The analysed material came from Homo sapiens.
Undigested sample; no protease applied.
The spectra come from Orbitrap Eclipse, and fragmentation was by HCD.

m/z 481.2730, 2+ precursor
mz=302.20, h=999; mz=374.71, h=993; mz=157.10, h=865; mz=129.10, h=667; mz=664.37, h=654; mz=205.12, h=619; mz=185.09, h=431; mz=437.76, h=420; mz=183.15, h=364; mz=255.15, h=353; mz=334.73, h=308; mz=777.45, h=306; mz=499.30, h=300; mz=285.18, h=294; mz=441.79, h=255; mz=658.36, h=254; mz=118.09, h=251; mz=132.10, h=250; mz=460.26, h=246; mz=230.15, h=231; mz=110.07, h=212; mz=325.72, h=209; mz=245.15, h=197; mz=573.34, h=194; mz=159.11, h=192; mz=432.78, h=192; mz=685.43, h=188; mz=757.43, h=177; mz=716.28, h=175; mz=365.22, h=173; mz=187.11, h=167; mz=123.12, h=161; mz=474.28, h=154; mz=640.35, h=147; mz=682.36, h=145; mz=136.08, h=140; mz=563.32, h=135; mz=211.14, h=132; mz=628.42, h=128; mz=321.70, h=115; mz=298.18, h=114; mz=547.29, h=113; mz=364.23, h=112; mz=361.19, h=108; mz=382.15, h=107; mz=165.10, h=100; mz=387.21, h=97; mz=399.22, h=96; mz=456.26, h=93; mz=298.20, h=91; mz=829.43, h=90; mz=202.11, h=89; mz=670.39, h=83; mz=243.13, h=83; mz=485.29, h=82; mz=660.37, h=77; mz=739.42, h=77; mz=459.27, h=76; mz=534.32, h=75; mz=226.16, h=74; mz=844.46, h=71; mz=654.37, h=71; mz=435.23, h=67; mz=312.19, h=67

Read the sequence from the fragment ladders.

The precursor ion at m/z 481.2730 carries charge 2+, so its neutral mass is 960.531 Da.

Reading the y ions from the C-terminus, with water plus a proton (19.018) as the start:
y1 118.09: +99.07 = V
y2 205.12: +87.03 = S
y4 435.23: +230.11 = maybe E + T, or M + V; order not shown
y5 563.32: +128.09 = K
y6 664.37: +101.05 = T
y7 777.45: +113.08 = L/I
Mass difference, last y ion to MH+: 184.09 = maybe P + S; order not shown

We read the b series from the N-terminus, starting from a proton (1.007):
b2 185.09: +184.08 = maybe P + S; order not shown
b3 298.18: +113.09 = L/I
b4 399.22: +101.04 = T
b6 658.36: +259.14 = maybe K + M; order not shown
b7 757.43: +99.07 = V
b8 844.46: +87.03 = S
Subtract the last b ion from the whole peptide (MH+, less water): 99.07 = V

Between the cleavages of b 658.36 and y 435.23, by the precursor mass: 131.04 = M

What the steps support is (184.08 Da)LTKMVSV; they leave the rest open. Leu and Ile weigh the same, so both are written L.

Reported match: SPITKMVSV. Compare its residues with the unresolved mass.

184.08 = SP (calculated 184.085)
The whole peptide comes to 960.531 Da, against 960.531 measured.

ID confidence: almost certain
Ions assigned:
ion	m/z
y1	118.09
a2	157.10
b2	185.09
y2-18	187.11
y2	205.12
b3	298.18
internal-PIT	312.19
internal-TKM	361.19
b4	399.22
y4	435.23
y8^2	437.76
internal-TKMV	460.26
internal-ITKM	474.28
y5	563.32
b6-18	640.35
b6	658.36
y6	664.37
internal-PITKMV	670.39
b7-18	739.42
b7	757.43
y7	777.45
b8	844.46